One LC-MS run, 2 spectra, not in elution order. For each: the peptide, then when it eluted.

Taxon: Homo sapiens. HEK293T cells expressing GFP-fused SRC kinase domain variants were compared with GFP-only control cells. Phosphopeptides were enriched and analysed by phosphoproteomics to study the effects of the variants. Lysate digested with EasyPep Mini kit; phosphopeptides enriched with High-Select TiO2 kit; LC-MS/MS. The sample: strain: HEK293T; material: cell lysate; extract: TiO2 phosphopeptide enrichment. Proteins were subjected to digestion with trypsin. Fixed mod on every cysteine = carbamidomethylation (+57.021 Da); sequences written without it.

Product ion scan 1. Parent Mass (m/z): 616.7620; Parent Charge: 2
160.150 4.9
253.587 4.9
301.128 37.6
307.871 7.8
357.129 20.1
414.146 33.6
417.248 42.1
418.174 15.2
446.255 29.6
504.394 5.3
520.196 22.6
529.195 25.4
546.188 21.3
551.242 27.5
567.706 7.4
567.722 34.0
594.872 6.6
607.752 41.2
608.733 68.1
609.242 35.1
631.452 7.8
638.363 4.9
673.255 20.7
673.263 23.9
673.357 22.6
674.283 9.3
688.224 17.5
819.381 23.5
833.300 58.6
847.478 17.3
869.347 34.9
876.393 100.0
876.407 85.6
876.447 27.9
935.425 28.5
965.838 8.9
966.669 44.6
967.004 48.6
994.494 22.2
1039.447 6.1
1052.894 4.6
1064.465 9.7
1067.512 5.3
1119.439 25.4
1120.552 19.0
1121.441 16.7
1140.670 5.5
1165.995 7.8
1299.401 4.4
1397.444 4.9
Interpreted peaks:
* 417.248 = y3 +IER
* 819.381 = y6 +CNQ
* 876.393 = y7 +G
* 1119.439 = y8 +Y[Phospho]
* 357.129 = b2 +IY[Phospho]
* 414.146 = b3 +G
* 688.224 = b5 +CN
* 607.752 = precursor-H2O 2+
Proposed sequence: IY[Phospho]GCNQIER, probability 99%
RT (min): 18.5

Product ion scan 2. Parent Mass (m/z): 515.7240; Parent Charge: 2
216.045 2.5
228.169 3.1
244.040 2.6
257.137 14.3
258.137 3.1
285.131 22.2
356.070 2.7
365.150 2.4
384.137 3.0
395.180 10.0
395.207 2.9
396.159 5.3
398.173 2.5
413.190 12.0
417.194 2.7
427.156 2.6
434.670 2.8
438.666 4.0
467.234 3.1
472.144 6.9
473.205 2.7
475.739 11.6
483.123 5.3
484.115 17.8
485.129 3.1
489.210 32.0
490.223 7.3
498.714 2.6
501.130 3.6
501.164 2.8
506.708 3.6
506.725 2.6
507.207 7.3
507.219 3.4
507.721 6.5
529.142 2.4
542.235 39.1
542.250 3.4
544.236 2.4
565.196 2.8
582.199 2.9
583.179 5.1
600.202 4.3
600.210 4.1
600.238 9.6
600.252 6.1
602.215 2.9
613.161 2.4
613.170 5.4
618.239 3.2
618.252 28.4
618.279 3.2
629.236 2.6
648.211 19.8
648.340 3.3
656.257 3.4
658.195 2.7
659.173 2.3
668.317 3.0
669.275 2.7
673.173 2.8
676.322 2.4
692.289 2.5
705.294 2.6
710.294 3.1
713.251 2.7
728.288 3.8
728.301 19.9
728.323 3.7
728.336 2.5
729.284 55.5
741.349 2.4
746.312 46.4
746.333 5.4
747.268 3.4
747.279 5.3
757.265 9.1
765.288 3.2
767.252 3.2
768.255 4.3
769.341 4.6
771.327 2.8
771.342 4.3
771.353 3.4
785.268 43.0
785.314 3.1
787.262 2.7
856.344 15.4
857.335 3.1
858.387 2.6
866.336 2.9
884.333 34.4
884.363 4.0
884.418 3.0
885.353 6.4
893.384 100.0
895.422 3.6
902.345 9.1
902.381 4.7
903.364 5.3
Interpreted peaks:
* 489.210 = y3 +Y[Phospho]VK
* 618.252 = y4 +E
* 746.312 = y5 +Q
* 893.384 = y6 +F
* 285.131 = b2 +HF
* 413.190 = b3 +Q
* 542.235 = b4 +E
* 785.268 = b5 +Y[Phospho]
* 884.333 = b6 +V
* 228.169 = y2-H2O
* 600.238 = y4-H2O
* 728.301 = y5-H2O
* 729.284 = y5-NH3
* 365.150 = y5-NH3 2+
* 395.180 = b3-H2O
* 767.252 = b5-H2O
* 257.137 = a2
* 757.265 = a5
* 507.207 = precursor-NH3 2+
* 472.144 = int. EY[Phospho]V
* 600.202 = int. QEY[Phospho]V
Proposed sequence: HFQEY[Phospho]VK, probability 99%
RT (min): 17.2